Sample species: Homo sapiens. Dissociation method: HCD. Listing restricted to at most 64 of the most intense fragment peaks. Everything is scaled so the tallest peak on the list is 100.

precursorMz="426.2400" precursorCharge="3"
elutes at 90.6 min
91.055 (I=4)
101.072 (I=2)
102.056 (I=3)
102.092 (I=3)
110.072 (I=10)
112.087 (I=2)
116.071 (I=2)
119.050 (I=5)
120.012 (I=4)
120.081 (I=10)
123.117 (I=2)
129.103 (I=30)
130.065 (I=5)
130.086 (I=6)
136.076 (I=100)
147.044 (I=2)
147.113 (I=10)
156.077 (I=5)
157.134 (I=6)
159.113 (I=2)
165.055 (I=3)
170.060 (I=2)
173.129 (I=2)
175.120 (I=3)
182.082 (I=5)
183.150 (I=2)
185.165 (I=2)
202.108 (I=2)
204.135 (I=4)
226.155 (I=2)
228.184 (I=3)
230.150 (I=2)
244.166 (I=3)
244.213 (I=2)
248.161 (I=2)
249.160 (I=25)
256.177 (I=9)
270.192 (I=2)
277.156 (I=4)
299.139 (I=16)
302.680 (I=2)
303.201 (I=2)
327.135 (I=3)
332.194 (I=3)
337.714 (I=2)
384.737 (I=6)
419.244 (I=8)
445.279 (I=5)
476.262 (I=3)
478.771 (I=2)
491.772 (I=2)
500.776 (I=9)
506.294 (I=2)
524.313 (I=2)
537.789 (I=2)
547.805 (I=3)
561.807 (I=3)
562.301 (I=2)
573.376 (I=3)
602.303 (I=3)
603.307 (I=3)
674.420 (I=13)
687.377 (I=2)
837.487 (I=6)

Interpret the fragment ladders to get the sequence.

Since the precursor at m/z 426.2400 has charge 3+, its neutral mass is 1275.698 Da.

Start at 19.018 (water plus a proton) and follow the y series from the C-terminus:
y1 147.113: +128.095 = K
y2 204.135: +57.022 = G
y3 332.194: +128.059 = Q
y4 445.279: +113.085 = L/I
y5 573.376: +128.097 = K
y6 674.420: +101.044 = T
y7 837.487: +163.067 = Y
Gap from the last y ion to MH+: 439.22 = a gap, left open

Combined: <439.22>YTKLQGK. These steps give only the mass of each gap. Each L may be isoleucine.

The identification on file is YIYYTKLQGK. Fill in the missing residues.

The gap of 439.22 is YIY, calculated 439.211.
The whole peptide comes to 1275.686 Da, against 1275.698 measured.

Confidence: good, 90%
What each peak is: immonium Q at 101.072, y_1-18 at 129.103, y_1-17 at 130.086, immonium Y at 136.076, y_1 at 147.113, y_2 at 204.135, TK internal at 230.150, a_2 at 249.160, b_2 at 277.156, YY-28 internal at 299.139, YY internal at 327.135, y_3 at 332.194, y_6^2 at 337.714, y_7^2 at 419.244, y_4 at 445.279, y_8-18^2 at 491.772, y_8^2 at 500.776, y_5 at 573.376, y_6 at 674.420, y_7 at 837.487